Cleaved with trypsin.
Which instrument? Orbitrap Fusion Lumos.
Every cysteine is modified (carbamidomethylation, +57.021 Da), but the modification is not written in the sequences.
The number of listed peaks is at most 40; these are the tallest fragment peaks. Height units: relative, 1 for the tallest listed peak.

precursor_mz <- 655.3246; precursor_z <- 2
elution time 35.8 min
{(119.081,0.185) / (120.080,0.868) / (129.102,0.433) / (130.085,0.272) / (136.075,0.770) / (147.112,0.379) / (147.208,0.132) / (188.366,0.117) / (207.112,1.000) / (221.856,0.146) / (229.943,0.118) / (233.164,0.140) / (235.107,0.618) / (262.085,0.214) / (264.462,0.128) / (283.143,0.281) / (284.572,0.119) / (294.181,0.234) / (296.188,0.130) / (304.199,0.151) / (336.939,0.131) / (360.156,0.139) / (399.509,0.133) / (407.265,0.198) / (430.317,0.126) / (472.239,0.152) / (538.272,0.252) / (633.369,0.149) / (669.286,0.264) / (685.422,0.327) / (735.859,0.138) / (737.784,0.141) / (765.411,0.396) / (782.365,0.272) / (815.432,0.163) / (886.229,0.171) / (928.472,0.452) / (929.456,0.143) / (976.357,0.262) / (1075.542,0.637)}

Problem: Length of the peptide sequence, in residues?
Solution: Residue count: 10.

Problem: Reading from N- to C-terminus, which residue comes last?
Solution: Residue: lysine (K).

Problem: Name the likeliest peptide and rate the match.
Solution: AYFYDKDIFK (confident, 99%)

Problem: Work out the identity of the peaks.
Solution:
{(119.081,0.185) [unassigned] / (120.080,0.868) [imm. F] / (129.102,0.433) [y1-H2O] / (130.085,0.272) [y1-NH3] / (136.075,0.770) [imm. Y] / (147.112,0.379) [y1] / (147.208,0.132) [unassigned] / (188.366,0.117) [unassigned] / (207.112,1.000) [a2] / (221.856,0.146) [unassigned] / (229.943,0.118) [unassigned] / (233.164,0.140) [unassigned] / (235.107,0.618) [b2] / (262.085,0.214) [unassigned] / (264.462,0.128) [unassigned] / (283.143,0.281) [unassigned] / (284.572,0.119) [unassigned] / (294.181,0.234) [y2] / (296.188,0.130) [unassigned] / (304.199,0.151) [unassigned] / (336.939,0.131) [unassigned] / (360.156,0.139) [unassigned] / (399.509,0.133) [unassigned] / (407.265,0.198) [y3] / (430.317,0.126) [unassigned] / (472.239,0.152) [internal-DKDI] / (538.272,0.252) [y8++] / (633.369,0.149) [unassigned] / (669.286,0.264) [unassigned] / (685.422,0.327) [unassigned] / (735.859,0.138) [unassigned] / (737.784,0.141) [unassigned] / (765.411,0.396) [y6] / (782.365,0.272) [unassigned] / (815.432,0.163) [unassigned] / (886.229,0.171) [unassigned] / (928.472,0.452) [y7] / (929.456,0.143) [unassigned] / (976.357,0.262) [unassigned] / (1075.542,0.637) [y8]}

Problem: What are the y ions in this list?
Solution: y1, y2, y3, y6, y7 and y8.

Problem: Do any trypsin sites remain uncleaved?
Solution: Total missed: 1 (after K6).

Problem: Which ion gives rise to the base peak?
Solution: m/z 207.112 represents a2, namely the first 2 residues (AY), charge 1+, minus CO.